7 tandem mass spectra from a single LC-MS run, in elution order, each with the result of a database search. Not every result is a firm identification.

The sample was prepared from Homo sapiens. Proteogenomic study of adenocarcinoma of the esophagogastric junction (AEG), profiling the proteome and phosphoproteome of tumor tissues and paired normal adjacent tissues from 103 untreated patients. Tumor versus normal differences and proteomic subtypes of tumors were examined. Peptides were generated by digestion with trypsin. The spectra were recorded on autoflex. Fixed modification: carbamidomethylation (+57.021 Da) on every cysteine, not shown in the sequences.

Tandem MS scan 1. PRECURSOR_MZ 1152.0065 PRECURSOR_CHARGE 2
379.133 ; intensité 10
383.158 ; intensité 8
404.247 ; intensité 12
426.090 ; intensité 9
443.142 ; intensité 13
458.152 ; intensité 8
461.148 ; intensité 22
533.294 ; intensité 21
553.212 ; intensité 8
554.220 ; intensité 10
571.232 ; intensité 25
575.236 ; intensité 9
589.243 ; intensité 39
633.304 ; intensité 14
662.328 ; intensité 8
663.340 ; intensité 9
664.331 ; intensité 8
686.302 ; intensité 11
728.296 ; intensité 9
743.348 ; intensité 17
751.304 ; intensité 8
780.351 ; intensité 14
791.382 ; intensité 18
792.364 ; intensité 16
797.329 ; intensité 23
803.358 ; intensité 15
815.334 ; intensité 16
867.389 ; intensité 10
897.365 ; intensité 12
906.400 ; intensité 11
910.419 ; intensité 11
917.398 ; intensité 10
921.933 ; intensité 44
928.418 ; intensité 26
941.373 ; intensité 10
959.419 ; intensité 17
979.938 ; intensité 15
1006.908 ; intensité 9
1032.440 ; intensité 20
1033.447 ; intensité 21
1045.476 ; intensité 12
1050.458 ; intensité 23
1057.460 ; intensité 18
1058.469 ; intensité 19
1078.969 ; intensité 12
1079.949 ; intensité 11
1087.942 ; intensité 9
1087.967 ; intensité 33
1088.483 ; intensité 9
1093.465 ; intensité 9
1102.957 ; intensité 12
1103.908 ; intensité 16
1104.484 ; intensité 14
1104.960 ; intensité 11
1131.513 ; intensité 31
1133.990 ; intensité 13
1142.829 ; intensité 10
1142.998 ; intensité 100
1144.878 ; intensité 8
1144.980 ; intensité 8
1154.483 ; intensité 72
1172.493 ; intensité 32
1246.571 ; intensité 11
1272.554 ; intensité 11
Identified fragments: y3 (404.247), b4-H2O (443.142), b4 (461.148), y4 (533.294), b5-H2O (571.232), b5 (589.243), y5 (662.328), b6 (686.302), y6 (791.382), b7-H2O (797.329), b7 (815.334), y7 (906.400), b8-H2O (910.419), y16^2 (921.933), b8 (928.418), b17-H2O^2 (941.373), y9 (1032.440), y9 M+1 (1033.447), b9 (1057.460), b9 M+1 (1058.469), y19-NH3^2 (1078.969), y10 (1131.513), precursor-H2O^2 (1142.998), b10-H2O (1154.483), b10 (1172.493)
ID: ESEDKPEIEDVGS(-h2o)DEEEEKK (prob. 80%); or other (prob. 20%)

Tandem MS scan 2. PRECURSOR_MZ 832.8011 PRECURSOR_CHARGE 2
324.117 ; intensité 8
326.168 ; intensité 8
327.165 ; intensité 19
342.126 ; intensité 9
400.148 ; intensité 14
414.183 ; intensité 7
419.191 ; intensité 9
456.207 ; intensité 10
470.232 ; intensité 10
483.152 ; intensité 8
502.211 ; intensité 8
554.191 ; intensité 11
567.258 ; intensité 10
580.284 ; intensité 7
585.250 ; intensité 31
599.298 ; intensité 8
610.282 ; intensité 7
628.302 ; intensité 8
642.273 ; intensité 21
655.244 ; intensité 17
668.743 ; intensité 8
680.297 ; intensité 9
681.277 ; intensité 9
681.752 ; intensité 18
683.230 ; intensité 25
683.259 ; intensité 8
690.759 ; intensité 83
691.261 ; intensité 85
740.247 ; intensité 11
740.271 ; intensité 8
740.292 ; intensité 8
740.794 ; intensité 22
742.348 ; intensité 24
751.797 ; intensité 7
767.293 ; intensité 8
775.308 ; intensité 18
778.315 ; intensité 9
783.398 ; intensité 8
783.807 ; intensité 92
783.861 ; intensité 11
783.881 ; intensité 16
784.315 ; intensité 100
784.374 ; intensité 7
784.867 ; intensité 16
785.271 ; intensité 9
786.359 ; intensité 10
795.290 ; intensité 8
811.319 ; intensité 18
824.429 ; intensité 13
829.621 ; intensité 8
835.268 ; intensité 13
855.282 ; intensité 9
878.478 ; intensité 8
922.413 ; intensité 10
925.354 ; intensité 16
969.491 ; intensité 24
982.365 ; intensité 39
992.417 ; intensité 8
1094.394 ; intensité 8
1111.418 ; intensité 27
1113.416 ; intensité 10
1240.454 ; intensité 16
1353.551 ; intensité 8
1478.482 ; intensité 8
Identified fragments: b4-H3PO4 (327.165), y3 (419.191), b5-H3PO4 (456.207), b5 (554.191), b6-H3PO4 (585.250), b7-H3PO4 (642.273), y11-H3PO4^2 (655.244), y5 (681.277), b6 (683.230), y12-H3PO4^2 (690.759), y12-H3PO4^2 M+1 (691.261), b7 (740.247), y13-H3PO4^2 (740.292), precursor-H3PO4^2 (783.807), precursor-H3PO4^2 M+1 (784.315), b8 (855.282), y7 (925.354), y8 (982.365), y9-NH3 (1094.394), y9 (1111.418), y10 (1240.454), y12 (1478.482)
ID: SVAS(ph)EEGDEDFDER (prob. 95%)
Share of listed intensity explained: 59% | Cleavages seen: 8 of 13 | Protein: Chromodomain-helicase-DNA-binding protein 4 (CHD4, Q14839) | Stretches of unproven order: S1-V2, A3-S4, D10-F11, D12-R14

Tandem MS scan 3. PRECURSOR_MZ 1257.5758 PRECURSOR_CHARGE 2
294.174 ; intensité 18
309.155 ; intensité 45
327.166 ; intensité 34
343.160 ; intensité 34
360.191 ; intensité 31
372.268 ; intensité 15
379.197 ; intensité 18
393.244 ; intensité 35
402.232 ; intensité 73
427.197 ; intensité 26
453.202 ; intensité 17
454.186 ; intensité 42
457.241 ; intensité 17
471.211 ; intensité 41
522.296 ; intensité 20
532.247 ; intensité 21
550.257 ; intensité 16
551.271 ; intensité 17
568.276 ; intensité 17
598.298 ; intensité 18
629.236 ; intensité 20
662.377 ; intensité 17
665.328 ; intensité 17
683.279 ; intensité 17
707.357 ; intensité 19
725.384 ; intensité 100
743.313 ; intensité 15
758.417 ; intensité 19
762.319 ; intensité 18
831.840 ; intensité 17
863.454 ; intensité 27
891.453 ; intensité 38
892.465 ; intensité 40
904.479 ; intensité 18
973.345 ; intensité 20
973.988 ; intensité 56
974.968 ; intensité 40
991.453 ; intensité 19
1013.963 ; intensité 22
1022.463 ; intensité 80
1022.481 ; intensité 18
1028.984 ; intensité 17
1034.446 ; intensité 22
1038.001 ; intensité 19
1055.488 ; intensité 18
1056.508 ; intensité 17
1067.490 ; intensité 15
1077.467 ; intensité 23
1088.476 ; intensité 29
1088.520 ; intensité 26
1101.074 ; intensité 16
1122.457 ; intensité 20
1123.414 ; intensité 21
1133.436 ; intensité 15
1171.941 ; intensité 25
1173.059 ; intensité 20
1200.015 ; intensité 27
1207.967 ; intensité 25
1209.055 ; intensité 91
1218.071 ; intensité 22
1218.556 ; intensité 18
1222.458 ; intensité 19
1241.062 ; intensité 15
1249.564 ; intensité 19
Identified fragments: int(PTQ-H2O) (309.155), int(PTQ) (327.166), b4 (343.160), y4 (402.232), b5-H2O (453.202), b5-NH3 (454.186), b5 (471.211), b6-H2O (550.257), b6 (568.276), b7 (665.328), y7 (725.384), b9 (863.454), y9-H3PO4 (891.453), y20-NH3^2 (1013.963), y20^2 (1022.463)
ID: SGPTQPPVVSSTNEGSPS(ph)PPEPTGK (prob. 60%); or other (prob. 40%)

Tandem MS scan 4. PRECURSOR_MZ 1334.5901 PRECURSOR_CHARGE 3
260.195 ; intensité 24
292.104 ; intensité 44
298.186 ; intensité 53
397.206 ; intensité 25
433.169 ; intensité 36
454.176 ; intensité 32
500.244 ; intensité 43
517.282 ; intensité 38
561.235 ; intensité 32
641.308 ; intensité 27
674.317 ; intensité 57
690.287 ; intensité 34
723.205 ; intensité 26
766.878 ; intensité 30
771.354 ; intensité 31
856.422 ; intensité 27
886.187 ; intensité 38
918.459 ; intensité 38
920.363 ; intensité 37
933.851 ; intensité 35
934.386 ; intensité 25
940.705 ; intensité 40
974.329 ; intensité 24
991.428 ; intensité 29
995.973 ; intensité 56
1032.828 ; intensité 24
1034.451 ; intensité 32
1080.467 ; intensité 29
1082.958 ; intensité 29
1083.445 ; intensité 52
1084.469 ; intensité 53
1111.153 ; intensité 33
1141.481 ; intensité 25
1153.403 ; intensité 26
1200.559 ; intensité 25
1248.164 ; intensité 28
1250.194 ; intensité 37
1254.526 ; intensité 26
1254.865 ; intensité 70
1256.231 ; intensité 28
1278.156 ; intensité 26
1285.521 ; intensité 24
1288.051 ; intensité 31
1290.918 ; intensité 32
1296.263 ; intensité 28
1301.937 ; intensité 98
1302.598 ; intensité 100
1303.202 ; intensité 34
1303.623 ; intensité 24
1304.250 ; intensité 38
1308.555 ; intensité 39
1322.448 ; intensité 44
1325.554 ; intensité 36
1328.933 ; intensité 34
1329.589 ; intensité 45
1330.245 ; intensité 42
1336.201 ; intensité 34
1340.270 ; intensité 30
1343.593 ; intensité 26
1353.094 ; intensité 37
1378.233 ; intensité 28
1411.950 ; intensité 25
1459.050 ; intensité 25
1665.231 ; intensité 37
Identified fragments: no ion series assigned
ID: unknown

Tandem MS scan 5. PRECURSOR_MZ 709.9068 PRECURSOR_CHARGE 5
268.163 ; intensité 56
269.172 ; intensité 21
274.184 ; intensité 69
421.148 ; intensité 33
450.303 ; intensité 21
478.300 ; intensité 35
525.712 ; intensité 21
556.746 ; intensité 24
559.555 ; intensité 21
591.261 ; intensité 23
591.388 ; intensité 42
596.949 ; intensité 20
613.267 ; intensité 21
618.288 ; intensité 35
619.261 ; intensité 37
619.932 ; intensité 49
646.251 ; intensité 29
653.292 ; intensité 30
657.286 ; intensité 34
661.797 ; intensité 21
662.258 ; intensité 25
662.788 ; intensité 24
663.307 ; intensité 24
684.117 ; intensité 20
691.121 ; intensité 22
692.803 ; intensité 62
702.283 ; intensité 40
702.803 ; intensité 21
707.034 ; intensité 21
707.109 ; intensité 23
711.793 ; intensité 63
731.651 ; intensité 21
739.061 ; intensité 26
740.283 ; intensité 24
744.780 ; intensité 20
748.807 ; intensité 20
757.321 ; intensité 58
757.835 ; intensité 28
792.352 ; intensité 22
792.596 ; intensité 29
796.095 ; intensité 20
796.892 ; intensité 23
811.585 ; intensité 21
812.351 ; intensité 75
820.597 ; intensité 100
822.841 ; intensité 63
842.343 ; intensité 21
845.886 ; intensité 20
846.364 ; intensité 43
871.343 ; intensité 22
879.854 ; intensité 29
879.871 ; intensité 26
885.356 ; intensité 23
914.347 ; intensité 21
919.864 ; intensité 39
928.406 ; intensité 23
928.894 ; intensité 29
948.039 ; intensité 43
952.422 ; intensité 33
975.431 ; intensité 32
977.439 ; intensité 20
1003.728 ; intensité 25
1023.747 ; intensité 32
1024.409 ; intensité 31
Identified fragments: b3 (268.163), y2 (274.184), b5 (478.300), y9^2 (556.746), y10-H2O^2 (591.261), b6 (591.388), y5 (618.288), y16^3 (619.261), y11^2 (657.286), y12^2 (692.803), y13-NH3^2 (748.807), y13^2 (757.321), b15-H3PO4^2 (796.892), y7 (812.351), y14^2 (822.841), b15^2 (845.886), y15-NH3^2 (871.343), y15^2 (879.871), y16-NH3^2 (919.864), y16^2 (928.406), y8 (975.431)
ID: PAVPLLNS(ph)NNEKMSDPNMEANSHYGHNDDVR (prob. 70%); or PAVPLLNSNNEKMS(ph)DPNMEANSHYGHNDDVR (prob. 20%)
The peaks do not settle the modification site.
Protein: Platelet endothelial cell adhesion molecule (PECAM1, P16284)

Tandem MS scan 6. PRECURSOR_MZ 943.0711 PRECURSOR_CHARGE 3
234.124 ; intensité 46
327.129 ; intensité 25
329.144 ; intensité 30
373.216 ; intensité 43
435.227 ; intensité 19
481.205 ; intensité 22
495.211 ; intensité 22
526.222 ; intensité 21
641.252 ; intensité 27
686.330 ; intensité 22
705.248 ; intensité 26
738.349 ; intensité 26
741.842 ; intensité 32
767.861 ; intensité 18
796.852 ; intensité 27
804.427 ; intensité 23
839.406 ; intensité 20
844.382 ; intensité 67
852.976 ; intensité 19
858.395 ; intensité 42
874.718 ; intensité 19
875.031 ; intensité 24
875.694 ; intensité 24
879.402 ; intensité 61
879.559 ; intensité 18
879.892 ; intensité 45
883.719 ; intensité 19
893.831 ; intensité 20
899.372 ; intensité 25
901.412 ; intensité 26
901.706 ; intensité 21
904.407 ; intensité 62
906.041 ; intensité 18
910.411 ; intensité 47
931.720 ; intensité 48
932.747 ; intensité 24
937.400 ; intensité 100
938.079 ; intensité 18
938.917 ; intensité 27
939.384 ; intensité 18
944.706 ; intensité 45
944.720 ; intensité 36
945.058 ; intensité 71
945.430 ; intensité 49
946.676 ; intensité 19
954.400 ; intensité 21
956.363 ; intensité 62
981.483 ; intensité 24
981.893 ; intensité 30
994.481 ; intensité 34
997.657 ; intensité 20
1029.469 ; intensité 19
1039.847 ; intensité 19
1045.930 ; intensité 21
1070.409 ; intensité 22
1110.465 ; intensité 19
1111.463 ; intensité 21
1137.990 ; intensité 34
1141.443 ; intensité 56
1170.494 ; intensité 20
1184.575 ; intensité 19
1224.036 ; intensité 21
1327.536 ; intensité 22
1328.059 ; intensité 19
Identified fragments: y3 (373.216), b4 (495.211), b12^2 (741.842), y8-H3PO4 (858.395), b15^2 (879.402), precursor-H3PO4^3 (910.411), precursor-NH3^3 (937.400), y8 (956.363), y17^2 (981.893), b8 (994.481), b18^2 (1029.469), y18^2 (1045.930), y9 (1070.409), y19^2 (1110.465), y10 (1141.443), y12-H2O (1327.536)
ID: LHDELEKEPFEDGFANGEEST(ph)PTR (prob. 50%); or LHDELEKEPFEDGFANGEES(ph)TPTR (prob. 40%)
The peaks do not settle the modification site.
Protein: Solute carrier family 12 member 2 (SLC12A2, P55011)

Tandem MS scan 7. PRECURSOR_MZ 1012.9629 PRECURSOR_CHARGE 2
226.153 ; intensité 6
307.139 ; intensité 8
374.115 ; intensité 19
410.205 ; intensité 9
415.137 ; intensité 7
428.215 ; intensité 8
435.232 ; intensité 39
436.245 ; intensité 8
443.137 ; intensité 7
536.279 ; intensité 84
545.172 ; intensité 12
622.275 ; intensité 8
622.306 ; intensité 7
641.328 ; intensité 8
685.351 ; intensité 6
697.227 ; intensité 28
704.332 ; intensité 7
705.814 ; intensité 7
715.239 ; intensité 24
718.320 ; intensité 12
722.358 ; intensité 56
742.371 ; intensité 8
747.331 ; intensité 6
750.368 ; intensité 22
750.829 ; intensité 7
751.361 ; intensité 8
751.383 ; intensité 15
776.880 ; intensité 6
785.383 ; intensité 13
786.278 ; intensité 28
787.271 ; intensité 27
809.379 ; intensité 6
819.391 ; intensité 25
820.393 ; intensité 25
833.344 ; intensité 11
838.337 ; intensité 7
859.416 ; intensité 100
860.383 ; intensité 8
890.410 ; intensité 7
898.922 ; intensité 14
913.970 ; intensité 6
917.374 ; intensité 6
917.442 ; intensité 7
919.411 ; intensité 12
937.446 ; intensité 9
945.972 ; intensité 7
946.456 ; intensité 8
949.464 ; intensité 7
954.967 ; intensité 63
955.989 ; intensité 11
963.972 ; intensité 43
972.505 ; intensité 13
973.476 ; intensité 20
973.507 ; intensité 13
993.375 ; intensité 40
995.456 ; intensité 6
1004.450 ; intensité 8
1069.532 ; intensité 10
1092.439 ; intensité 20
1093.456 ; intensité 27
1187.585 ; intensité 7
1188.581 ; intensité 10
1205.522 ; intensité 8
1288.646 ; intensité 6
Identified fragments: b5-H3PO4 (428.215), y3 (435.232), y4 (536.279), y5 (722.358), y12^2 (750.368), b8 (838.337), y6 (859.416), precursor-H3PO4^2 (963.972), y7 (972.505), y7 M+1 (973.507), precursor-NH3^2 (1004.450), y9 (1187.585), y10 (1288.646)
ID: LGTSS(ph)PNTSQIHWTPYR (prob. 55%); or LGTS(ph)SPNTSQIHWTPYR (prob. 35%); or LGT(ph)SSPNTSQIHWTPYR (prob. 10%)
The peaks do not settle the modification site.
Protein: Vinexin (SORBS3, O60504)